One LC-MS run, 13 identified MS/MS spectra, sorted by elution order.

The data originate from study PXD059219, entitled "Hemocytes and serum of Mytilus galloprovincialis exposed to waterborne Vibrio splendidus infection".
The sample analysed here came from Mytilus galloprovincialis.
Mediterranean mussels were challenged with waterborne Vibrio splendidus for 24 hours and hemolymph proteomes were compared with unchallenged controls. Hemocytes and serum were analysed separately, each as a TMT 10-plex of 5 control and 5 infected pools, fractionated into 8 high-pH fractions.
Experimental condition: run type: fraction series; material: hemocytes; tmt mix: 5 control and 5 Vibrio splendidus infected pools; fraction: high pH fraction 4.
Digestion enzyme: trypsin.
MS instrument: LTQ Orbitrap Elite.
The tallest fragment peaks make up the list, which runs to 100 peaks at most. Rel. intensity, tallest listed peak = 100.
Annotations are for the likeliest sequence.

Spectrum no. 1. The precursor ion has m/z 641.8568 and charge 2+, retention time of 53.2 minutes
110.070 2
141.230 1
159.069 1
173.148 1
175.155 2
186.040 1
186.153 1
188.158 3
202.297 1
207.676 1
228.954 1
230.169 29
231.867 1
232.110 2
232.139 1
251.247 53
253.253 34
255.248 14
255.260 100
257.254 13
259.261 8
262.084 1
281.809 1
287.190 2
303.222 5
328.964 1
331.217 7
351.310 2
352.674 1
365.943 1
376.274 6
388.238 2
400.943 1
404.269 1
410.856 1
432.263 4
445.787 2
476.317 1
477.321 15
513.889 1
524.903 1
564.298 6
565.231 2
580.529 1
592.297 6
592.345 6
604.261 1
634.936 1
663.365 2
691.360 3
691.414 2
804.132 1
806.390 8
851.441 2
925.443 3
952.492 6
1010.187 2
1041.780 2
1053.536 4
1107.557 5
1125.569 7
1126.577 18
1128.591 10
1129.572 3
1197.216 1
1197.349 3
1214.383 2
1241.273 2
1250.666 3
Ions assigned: 230.169 is whole tag, 477.321 is y2+, 806.390 is b5+, 331.217 is b1+, 376.274 is y1+, 952.492 is y6+, 592.345 is y3+, 592.297 is b3+, 564.298 is a3+, 303.222 is a1+, 432.263 is b2+, 691.360 is b4+, 663.365 is a4+, 691.414 is y4+, 851.441 is y5+, 404.269 is a2+
Best hit: (tmt)-TTC(cam)VDTK(tmt)
Estimated confidence: 99%
Runners-up: none found
Modifications: a TMT 6/10/11-plex tag on the N-terminus, carbamidomethylation on C3 and a TMT 6/10/11-plex tag on K7 | Elemental formula: C48[13C]8H97N11[15N]2O18S | Monoisotopic mass: 1281.7004 Da | Share of listed intensity explained: 24% | Bond coverage: 6 of 6 | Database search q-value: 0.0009

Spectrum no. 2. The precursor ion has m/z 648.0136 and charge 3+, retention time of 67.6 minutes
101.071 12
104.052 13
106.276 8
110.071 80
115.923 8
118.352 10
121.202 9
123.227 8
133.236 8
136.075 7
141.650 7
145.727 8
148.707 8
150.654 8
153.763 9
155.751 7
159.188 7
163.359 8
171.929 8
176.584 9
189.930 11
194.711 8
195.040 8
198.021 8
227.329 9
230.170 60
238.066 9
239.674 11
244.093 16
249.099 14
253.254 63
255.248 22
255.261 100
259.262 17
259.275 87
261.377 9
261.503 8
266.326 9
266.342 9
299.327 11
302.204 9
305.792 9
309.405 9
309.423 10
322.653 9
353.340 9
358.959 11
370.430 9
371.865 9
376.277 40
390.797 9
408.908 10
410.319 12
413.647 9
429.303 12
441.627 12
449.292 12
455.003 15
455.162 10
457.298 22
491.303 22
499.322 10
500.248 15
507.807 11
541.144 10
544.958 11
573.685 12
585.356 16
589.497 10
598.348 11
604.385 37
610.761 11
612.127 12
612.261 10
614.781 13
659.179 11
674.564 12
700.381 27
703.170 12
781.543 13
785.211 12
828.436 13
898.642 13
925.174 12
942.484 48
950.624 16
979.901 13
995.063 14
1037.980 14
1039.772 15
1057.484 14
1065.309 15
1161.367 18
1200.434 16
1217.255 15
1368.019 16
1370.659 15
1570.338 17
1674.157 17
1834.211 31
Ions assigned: 110.071 is immonium H, 230.170 is whole tag, 942.484 is b7+, 376.277 is y1+, 604.385 is y3+, 700.381 is b4+, 491.303 is y2+, 457.298 is b2+, 585.356 is b3+, 828.436 is b5+, 104.052 is immonium M, 101.071 is immonium Q, 429.303 is a2+
Best hit: (tmt)-QVQDQGGMQHLDK(tmt)
Estimated confidence: 99%
Runners-up: none found
Modifications: a TMT 6/10/11-plex tag on the N-terminus and a TMT 6/10/11-plex tag on K13 | Elemental formula: C76[13C]8H138N22[15N]2O26S | Monoisotopic mass: 1941.0144 Da | Share of listed intensity explained: 25% | Bond coverage: 8 of 12 | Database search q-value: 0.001 | Species: Mytilus galloprovincialis

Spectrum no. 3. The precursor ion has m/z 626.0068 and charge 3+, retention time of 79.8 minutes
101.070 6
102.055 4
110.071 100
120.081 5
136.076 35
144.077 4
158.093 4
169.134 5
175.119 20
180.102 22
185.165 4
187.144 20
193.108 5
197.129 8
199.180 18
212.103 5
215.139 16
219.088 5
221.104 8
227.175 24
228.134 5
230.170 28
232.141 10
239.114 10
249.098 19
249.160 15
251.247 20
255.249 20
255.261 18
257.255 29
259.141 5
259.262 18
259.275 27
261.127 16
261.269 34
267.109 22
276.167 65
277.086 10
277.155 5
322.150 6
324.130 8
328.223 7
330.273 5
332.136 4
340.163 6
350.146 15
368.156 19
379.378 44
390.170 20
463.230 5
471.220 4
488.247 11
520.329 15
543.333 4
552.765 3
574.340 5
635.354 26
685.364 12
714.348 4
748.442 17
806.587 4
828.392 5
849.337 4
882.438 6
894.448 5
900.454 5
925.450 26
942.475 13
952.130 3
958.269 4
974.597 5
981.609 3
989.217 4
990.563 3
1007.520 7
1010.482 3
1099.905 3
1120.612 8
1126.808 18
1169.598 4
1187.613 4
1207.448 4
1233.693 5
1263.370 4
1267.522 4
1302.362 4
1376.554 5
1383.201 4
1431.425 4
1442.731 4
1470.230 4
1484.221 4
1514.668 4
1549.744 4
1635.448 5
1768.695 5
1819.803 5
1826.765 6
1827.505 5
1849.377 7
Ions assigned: 110.071 is immonium H, 276.167 is y2+, 925.450 is y8-NH3+, 267.109 is b2+, 175.119 is y1+, 249.098 is b2-H2O+, 368.156 is b3+, 350.146 is b3-H2O+, 942.475 is y8+, 488.247 is y4+, 239.114 is a2+, 328.223 is int. TIL, 101.070 is immonium Q, 340.163 is a3+, 828.392 is y7-NH3+, 463.230 is b4-H2O+, 259.141 is y2-NH3+, 714.348 is y6-NH3+, 471.220 is y4-NH3+, 1169.598 is y10+, 158.093 is y1-NH3+, 102.055 is a1+
Best hit: (ac)-SHTILLVQPNSRPDTR
Estimated confidence: 90%
Runners-up: none found
Modifications: acetylation on the N-terminus | Elemental formula: C80H134N26O26 | Monoisotopic mass: 1874.9963 Da | Share of listed intensity explained: 32% | Bond coverage: 7 of 15 | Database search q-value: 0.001 | Species: Mytilus galloprovincialis

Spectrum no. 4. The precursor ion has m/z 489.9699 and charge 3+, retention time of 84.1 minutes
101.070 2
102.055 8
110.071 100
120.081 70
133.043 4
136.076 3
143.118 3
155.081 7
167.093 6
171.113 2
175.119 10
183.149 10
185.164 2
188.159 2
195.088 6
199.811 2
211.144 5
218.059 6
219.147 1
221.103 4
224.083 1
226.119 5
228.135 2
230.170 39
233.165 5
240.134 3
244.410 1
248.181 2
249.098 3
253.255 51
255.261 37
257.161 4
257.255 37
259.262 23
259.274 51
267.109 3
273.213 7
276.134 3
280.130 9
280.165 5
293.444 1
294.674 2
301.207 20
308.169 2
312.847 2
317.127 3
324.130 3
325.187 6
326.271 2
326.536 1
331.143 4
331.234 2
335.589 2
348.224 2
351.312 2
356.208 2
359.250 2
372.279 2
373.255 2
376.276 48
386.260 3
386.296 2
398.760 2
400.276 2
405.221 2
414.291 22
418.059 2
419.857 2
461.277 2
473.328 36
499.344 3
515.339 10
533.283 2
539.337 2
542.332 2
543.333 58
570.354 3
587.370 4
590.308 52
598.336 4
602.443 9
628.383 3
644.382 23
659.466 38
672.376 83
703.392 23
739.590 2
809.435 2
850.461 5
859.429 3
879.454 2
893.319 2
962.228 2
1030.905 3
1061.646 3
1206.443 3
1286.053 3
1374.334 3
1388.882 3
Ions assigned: 110.071 is immonium H, 672.376 is b4+, 543.333 is b3+, 376.276 is y1+, 230.170 is whole tag, 659.466 is y4+, 644.382 is a4+, 414.291 is b2+, 301.207 is b1+, 515.339 is a3+, 602.443 is y3+, 102.055 is immonium E, 273.213 is a1+, 324.130 is int. EHG, 405.221 is b5++, 386.296 is a2+, 809.435 is b5+, 359.250 is y1-NH3+, 308.169 is int. HGI
Best hit: (tmt)-ALEEHGILK(tmt)
Estimated confidence: 99%
Runners-up: none found
Modifications: a TMT 6/10/11-plex tag on the N-terminus and a TMT 6/10/11-plex tag on K9 | Elemental formula: C61[13C]8H116N14[15N]2O18 | Monoisotopic mass: 1466.8863 Da | Share of listed intensity explained: 44% | Bond coverage: 7 of 8 | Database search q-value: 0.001 | Species: Mytilus galloprovincialis

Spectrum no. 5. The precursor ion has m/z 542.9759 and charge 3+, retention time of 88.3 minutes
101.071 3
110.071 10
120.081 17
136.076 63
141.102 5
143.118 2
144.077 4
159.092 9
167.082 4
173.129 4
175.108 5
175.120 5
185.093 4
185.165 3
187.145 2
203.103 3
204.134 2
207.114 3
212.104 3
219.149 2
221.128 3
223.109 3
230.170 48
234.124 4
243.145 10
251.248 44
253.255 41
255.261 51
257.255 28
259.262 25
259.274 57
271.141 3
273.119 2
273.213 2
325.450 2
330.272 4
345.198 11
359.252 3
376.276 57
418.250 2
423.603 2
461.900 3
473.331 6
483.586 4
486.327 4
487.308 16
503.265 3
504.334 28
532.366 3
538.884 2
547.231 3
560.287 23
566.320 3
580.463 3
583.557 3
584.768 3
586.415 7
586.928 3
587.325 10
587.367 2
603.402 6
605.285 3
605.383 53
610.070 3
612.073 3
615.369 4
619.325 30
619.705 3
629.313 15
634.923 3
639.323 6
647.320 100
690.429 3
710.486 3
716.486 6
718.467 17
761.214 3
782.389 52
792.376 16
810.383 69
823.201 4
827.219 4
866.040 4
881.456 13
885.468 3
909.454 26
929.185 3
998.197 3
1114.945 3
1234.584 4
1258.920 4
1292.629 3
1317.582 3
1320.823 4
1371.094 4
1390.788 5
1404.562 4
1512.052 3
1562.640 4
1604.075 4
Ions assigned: 647.320 is b5+, 810.383 is b6+, 136.076 is immonium Y, 376.276 is y1+, 605.383 is y3+, 782.389 is a6+, 230.170 is whole tag, 619.325 is a5+, 504.334 is y2+, 909.454 is b7+, 560.287 is b4+, 718.467 is y4+, 487.308 is y2-NH3+, 792.376 is b6-H2O+, 629.313 is b5-H2O+, 881.456 is a7+, 345.198 is b1+, 486.327 is y2-H2O+, 101.071 is immonium Q, 359.252 is y1-NH3+, 503.265 is b3+, 418.250 is a2+, 587.367 is y3-H2O+
Best hit: (tmt)-DTGGSYVITQK(tmt)
Estimated confidence: 99%
Runners-up: none found
Modifications: a TMT 6/10/11-plex tag on the N-terminus and a TMT 6/10/11-plex tag on K11 | Elemental formula: C66[13C]8H121N15[15N]2O23 | Monoisotopic mass: 1625.9030 Da | Share of listed intensity explained: 55% | Bond coverage: 9 of 10 | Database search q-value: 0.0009 | Species: Mytilus galloprovincialis

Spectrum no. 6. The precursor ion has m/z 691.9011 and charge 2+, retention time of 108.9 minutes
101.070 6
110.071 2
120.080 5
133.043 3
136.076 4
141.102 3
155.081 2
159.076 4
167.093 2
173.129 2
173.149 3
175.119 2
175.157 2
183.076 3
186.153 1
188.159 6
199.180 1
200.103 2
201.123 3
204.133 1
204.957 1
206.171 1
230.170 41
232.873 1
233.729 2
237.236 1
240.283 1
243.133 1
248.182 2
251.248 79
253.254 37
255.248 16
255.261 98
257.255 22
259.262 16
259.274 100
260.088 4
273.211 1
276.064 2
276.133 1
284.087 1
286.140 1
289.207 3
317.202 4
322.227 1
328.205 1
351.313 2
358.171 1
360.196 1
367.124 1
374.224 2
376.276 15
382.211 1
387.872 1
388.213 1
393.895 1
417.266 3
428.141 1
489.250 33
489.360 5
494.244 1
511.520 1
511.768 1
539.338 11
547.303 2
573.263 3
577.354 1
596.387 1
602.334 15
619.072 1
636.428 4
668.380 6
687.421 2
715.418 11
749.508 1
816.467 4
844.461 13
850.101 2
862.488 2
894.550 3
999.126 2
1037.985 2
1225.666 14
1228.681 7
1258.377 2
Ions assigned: 230.170 is whole tag, 489.250 is b3+, 376.276 is y1+, 602.334 is b4+, 844.461 is b6+, 715.418 is b5+, 539.338 is y2+, 668.380 is y3+, 136.076 is immonium Y, 317.202 is b1+, 816.467 is a6+, 289.207 is a1+, 894.550 is y5+, 374.224 is b2+, 687.421 is a5+
Best hit: (tmt)-SGDLLEYK(tmt)
Estimated confidence: 99%
Runners-up: none found
Modifications: a TMT 6/10/11-plex tag on the N-terminus and a TMT 6/10/11-plex tag on K8 | Elemental formula: C57[13C]8H105N11[15N]2O19 | Monoisotopic mass: 1381.7859 Da | Share of listed intensity explained: 24% | Bond coverage: 7 of 7 | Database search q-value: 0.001 | Species: Mytilus galloprovincialis

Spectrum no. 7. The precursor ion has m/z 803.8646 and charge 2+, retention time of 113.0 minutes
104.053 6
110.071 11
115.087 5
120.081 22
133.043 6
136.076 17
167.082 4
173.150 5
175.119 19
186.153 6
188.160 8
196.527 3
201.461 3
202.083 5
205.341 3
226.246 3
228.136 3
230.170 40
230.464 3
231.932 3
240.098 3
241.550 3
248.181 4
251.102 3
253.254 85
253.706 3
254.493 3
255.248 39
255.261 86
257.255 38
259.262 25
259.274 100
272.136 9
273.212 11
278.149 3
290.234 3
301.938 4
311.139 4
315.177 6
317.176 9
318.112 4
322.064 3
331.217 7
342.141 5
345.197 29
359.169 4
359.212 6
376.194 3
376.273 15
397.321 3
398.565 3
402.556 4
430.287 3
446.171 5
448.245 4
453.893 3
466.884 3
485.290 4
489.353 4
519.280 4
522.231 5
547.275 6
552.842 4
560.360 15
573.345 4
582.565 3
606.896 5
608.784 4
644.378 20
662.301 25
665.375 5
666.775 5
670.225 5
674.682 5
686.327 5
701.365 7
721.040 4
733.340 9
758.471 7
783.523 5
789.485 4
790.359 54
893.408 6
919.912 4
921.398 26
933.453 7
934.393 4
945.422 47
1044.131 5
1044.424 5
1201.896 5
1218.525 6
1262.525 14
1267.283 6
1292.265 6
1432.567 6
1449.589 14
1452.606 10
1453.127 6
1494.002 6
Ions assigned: 790.359 is b6+, 945.422 is y8+, 230.170 is whole tag, 345.197 is b1+, 921.398 is b7+, 662.301 is b4+, 120.081 is immonium F, 175.119 is y1+, 136.076 is immonium Y, 1262.525 is y11+, 733.340 is b5+, 272.136 is y2-NH3+, 547.275 is b3+, 104.053 is immonium M, 893.408 is a7+, 522.231 is y4-NH3+, 686.327 is y5+, 519.280 is a3+, 359.169 is y3-NH3+, 448.245 is a2+, 318.112 is int. MAD, 376.194 is y3+
Best hit: (tmt)-DMADAGMFYSNR
Estimated confidence: 99%
Runners-up: none found
Modifications: a TMT 6/10/11-plex tag on the N-terminus | Elemental formula: C65[13C]4H104N17[15N]O22S2 | Monoisotopic mass: 1605.7119 Da | Share of listed intensity explained: 32% | Bond coverage: 8 of 11 | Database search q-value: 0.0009 | Species: Mytilus galloprovincialis

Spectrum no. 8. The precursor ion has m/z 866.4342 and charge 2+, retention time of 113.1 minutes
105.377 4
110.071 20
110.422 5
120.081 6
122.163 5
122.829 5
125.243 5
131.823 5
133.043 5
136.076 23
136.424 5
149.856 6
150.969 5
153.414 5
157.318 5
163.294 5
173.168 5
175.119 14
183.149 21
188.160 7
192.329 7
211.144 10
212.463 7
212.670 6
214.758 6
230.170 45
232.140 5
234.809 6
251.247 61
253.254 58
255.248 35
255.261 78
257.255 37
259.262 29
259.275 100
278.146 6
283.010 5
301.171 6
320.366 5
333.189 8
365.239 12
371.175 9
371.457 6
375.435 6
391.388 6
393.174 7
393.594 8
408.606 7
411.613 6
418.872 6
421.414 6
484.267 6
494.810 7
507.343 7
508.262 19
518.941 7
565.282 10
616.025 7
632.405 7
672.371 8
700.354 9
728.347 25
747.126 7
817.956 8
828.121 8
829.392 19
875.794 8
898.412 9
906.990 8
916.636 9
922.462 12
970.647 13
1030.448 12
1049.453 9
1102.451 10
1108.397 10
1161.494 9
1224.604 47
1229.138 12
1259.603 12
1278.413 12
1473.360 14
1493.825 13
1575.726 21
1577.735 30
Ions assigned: 1224.604 is y11+, 230.170 is whole tag, 728.347 is b4+, 136.076 is immonium Y, 829.392 is b5+, 508.262 is b2+, 175.119 is y1+, 365.239 is a1+, 565.282 is b3+, 898.412 is b6-H2O+, 700.354 is a4+, 333.189 is y3+, 232.140 is y2+, 133.043 is immonium C(cam)
Best hit: (tmt)-YDGYTSC(cam)PLITGR
Estimated confidence: 99%
Runners-up: none found
Modifications: a TMT 6/10/11-plex tag on the N-terminus and carbamidomethylation on C7 | Elemental formula: C73[13C]4H119N18[15N]O24S | Monoisotopic mass: 1730.8501 Da | Share of listed intensity explained: 21% | Bond coverage: 7 of 12 | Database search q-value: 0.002

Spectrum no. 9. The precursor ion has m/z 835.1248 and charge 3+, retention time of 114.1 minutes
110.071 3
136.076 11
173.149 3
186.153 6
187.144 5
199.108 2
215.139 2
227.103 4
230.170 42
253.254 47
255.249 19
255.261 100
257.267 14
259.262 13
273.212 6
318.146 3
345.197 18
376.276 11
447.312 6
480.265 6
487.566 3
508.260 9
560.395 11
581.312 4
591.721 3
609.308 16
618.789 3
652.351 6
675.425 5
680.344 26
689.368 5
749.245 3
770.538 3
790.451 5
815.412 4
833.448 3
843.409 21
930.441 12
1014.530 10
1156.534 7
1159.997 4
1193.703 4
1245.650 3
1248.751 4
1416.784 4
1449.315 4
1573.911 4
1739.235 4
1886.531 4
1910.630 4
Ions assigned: 230.170 is whole tag, 680.344 is b4+, 843.409 is b5+, 345.197 is b1+, 609.308 is b3+, 930.441 is b6+, 136.076 is immonium Y, 376.276 is y1+, 560.395 is y3+, 508.260 is b2+, 1156.534 is b8+, 480.265 is a2+, 447.312 is y2+, 652.351 is a4+, 675.425 is y4+, 689.368 is int. TK(tmt)DD, 790.451 is y5+, 1573.911 is y10+, 1248.751 is y7+, 581.312 is a3+, 815.412 is a5+
Best hit: (tmt)-DYTAYSPEVTK(tmt)DDLAK(tmt)
Estimated confidence: 99%
Runners-up: none found
Modifications: a TMT 6/10/11-plex tag on the N-terminus, a TMT 6/10/11-plex tag on K11 and a TMT 6/10/11-plex tag on K16 | Elemental formula: C104[13C]12H182N21[15N]3O36 | Monoisotopic mass: 2502.3462 Da | Share of listed intensity explained: 45% | Bond coverage: 13 of 15 | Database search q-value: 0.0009 | Species: Mytilus galloprovincialis

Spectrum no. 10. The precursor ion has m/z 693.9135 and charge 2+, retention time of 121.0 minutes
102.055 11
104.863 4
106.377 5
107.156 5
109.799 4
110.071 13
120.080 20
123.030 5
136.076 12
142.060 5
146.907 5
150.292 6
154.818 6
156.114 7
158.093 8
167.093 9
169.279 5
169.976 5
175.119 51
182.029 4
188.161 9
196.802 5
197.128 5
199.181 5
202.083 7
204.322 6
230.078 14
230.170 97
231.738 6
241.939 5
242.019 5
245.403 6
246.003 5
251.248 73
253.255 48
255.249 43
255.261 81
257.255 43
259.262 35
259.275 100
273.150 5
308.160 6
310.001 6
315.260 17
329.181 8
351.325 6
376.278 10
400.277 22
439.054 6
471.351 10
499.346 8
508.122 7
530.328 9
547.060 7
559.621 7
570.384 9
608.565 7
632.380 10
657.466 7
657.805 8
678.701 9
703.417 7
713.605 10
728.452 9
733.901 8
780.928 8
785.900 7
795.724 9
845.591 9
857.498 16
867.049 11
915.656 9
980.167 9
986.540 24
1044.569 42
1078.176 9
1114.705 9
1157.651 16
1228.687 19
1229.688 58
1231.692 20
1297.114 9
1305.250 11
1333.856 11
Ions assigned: 230.170 is whole tag, 175.119 is y1+, 1044.569 is y10+, 986.540 is b8+, 400.277 is b2+, 315.260 is a1+, 857.498 is b7+, 102.055 is immonium E, 471.351 is a3+, 530.328 is y4+, 728.452 is b6+, 570.384 is b4+, 499.346 is b3+, 158.093 is y1-NH3+
Best hit: (tmt)-IGVATGEELLR
Estimated confidence: 99%
Runners-up: none found
Modifications: a TMT 6/10/11-plex tag on the N-terminus | Elemental formula: C58[13C]4H108N15[15N]O19 | Monoisotopic mass: 1385.8081 Da | Share of listed intensity explained: 25% | Bond coverage: 8 of 10 | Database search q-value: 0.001 | Species: Mytilus galloprovincialis

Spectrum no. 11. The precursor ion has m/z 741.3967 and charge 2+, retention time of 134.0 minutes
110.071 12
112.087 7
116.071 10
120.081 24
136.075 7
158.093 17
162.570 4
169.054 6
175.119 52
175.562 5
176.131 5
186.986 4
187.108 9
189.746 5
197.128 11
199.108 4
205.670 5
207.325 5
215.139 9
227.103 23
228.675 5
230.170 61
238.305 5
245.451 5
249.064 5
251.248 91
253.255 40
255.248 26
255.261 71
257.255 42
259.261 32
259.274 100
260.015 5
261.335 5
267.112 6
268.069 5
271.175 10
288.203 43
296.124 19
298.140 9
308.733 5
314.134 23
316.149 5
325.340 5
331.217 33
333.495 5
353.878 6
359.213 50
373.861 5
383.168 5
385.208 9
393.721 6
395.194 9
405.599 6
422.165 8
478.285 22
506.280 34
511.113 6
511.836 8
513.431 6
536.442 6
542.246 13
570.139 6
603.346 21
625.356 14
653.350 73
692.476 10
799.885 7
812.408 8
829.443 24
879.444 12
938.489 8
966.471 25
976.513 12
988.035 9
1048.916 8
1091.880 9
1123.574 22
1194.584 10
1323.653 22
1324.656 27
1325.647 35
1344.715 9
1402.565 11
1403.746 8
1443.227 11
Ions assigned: 653.350 is b3+, 230.170 is whole tag, 175.119 is y1+, 359.213 is b1+, 288.203 is y2+, 506.280 is b2+, 331.217 is a1+, 966.471 is b6+, 120.081 is immonium F, 829.443 is y7+, 314.134 is int. PES, 1123.574 is y9+, 478.285 is a2+, 603.346 is y5+, 296.124 is int. PES-H2O, 158.093 is y1-NH3+, 625.356 is a3+, 542.246 is int. PESVE, 976.513 is y8+, 879.444 is b5+, 1194.584 is b8+, 271.175 is y2-NH3+, 298.140 is int. ESV-H2O, 812.408 is y7-NH3+, 112.087 is immonium R-NH3, 316.149 is int. ESV
Best hit: (tmt)-EFFPESVEIR
Estimated confidence: 99%
Runners-up: none found
Modifications: a TMT 6/10/11-plex tag on the N-terminus | Elemental formula: C66[13C]4H105N14[15N]O20 | Monoisotopic mass: 1480.7765 Da | Share of listed intensity explained: 43% | Bond coverage: 7 of 9 | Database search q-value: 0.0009 | Species: Mytilus galloprovincialis

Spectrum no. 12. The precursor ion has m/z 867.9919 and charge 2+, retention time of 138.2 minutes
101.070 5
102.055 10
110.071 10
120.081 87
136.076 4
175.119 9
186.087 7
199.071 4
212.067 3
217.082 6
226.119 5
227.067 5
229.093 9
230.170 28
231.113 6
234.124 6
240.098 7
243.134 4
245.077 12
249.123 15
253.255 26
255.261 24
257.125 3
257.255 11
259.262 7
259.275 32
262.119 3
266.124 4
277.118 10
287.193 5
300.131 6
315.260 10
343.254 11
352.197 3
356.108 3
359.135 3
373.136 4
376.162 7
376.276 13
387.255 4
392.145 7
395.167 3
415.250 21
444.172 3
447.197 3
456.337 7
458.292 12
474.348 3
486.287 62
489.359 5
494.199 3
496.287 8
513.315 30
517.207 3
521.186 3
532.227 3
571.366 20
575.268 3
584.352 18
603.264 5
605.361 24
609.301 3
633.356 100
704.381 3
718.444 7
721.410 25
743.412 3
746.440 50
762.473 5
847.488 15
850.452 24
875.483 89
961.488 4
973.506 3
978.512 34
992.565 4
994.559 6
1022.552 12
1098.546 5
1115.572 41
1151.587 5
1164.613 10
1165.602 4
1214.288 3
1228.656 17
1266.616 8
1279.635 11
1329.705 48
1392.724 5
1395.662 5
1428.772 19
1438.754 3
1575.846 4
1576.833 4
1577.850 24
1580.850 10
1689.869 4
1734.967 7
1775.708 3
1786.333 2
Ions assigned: 230.170 is whole tag, 571.366 is b3+, 376.276 is y1+, 1279.635 is y9+, 343.254 is b1+, 315.260 is a1+, 102.055 is immonium E, 1164.613 is y8+, 456.337 is b2+, 1734.967 is precursor+, 1392.724 is y10+, 489.359 is y2+, 762.473 is y4+, 992.565 is y6+, 743.412 is b5+, 973.506 is b7+
Best hit: (tmt)-ILDGDTEC(cam)LIK(tmt)
Estimated confidence: 90%
Runners-up: none found
Modifications: a TMT 6/10/11-plex tag on the N-terminus, carbamidomethylation on C8 and a TMT 6/10/11-plex tag on K11 | Elemental formula: C70[13C]8H133N15[15N]2O24S | Monoisotopic mass: 1733.9639 Da | Share of listed intensity explained: 12% | Bond coverage: 7 of 10 | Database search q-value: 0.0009 | Species: Mytilus galloprovincialis
Another precursor seems to contribute: (tmt)-GQAFLEFEDEQAANNFVTLHQEHAPQIR (4+, m/z 867.94): 175.119 is y1+, 415.250 is b2+, 486.287 is b3+, 513.315 is y4+, 584.352 is y5+, 633.356 is b4+, 721.410 is y6+, 746.440 is b5+, 850.452 is y7+, 875.483 is b6+, 978.512 is y8+, 1022.552 is b7+, 1115.572 is y9+, 1151.587 is b8+, 1228.656 is y10+, 1266.616 is b9+, 1329.705 is y11+, 1395.662 is b10+, 1428.772 is y12+, 1575.846 is y13+

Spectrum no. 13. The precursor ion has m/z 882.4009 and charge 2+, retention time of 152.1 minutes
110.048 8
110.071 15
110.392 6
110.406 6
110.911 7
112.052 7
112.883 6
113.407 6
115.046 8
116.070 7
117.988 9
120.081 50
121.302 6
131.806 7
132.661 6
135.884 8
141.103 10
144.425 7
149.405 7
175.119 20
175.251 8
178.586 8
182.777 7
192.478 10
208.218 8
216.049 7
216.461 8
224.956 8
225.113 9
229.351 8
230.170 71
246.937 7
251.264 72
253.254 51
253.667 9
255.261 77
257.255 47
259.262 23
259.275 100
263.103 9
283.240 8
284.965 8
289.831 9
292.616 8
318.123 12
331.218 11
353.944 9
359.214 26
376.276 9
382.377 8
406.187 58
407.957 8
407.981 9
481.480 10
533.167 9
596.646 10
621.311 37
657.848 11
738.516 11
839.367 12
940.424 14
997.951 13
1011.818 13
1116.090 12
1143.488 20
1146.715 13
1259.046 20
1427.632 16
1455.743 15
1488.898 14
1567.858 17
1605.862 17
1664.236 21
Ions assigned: 230.170 is whole tag, 406.187 is y3+, 120.081 is immonium F, 621.311 is b3+, 359.214 is b1+, 175.119 is y1+, 1143.488 is y10+, 940.424 is b6+, 318.123 is y2-NH3+, 331.218 is a1+
Best hit: (tmt)-EFDFDGFGVDAC(cam)R
Estimated confidence: 90%
Runners-up: none found
Modifications: a TMT 6/10/11-plex tag on the N-terminus and carbamidomethylation on C12 | Elemental formula: C75[13C]4H111N18[15N]O25S | Monoisotopic mass: 1762.7824 Da | Share of listed intensity explained: 26% | Bond coverage: 5 of 12 | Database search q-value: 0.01 | Species: Mytilus galloprovincialis